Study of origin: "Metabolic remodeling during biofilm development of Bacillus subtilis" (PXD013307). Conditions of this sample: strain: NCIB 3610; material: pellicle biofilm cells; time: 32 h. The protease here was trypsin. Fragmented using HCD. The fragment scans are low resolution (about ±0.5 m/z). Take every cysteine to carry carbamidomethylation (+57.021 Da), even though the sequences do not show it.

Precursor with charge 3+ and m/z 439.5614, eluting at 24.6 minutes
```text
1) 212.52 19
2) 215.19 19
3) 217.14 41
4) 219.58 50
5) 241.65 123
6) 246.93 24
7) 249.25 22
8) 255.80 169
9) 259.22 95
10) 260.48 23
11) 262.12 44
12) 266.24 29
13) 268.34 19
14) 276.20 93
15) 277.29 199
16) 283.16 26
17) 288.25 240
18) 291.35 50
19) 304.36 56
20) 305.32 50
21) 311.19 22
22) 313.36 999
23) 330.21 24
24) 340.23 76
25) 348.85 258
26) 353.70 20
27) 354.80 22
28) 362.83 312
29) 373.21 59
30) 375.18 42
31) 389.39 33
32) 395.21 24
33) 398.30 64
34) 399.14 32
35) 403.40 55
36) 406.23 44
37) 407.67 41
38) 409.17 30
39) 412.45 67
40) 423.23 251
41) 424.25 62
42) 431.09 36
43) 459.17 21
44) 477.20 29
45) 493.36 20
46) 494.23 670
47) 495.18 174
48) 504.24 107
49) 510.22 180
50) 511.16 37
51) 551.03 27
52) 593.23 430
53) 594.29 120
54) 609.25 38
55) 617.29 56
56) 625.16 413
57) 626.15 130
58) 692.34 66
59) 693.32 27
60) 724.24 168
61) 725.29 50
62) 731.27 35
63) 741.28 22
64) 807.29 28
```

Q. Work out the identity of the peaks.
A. y2 +TR at 276.20; y3 +F at 423.23; y4 +A at 494.23; y5 +V at 593.23; y6 +V at 692.34; y7 +D at 807.29; b2 +DT at 217.14; b3 +R at 373.21; b4 +H at 510.22; b4^2 at 255.80; b5 +D at 625.16; b5^2 at 313.36; b6 +V at 724.24; b6^2 at 362.83; y2-NH3 at 259.22; y5-H2O^2 at 288.25; y3 isotope at 424.25; y4 isotope at 495.18; b4 isotope at 511.16; y5 isotope at 594.29; b5 isotope at 626.15; y6 isotope at 693.32; b6 isotope at 725.29

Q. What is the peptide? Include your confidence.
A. DTRHDVVAFTR, confident, 99%

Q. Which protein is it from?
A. Adenylosuccinate lyase (purB, P12047), residues 65 to 75.

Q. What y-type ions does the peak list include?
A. y2, y3, y4, y5, y6 and y7.